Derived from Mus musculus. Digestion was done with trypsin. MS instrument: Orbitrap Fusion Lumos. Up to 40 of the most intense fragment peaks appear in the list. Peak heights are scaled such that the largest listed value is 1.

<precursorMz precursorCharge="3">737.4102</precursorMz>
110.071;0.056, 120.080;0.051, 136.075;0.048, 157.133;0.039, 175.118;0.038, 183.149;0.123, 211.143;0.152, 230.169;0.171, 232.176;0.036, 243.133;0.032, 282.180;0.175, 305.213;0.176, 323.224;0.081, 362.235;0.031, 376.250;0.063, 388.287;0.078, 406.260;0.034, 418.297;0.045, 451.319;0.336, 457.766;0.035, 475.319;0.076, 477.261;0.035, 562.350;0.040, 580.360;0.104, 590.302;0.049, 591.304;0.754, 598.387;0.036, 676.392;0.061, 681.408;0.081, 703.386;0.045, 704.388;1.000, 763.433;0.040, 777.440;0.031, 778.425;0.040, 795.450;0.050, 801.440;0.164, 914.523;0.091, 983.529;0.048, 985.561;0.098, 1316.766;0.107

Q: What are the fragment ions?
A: int. IP-CO 183.149, int. IP 211.143, int. LE 243.133, int. PLA 282.180, cleaved tag 305.213, b1 362.235, y1 451.319, y2-H2O 562.350, y2 580.360, b3 591.304, a4 676.392, y3 681.408, b4 704.388, y4-H2O 777.440, y4-NH3 778.425, y4 795.450, b5 801.440, b6 914.523, y6 983.529, b7 985.561

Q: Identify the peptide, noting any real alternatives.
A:
1. [TMTpro]-GNDIPLALESTNTEK[TMTpro]: confident

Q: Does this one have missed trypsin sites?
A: No, none.

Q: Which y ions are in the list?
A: y1, y2, y3, y4 and y6.

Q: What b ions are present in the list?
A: b1, b3, b4, b5, b6 and b7.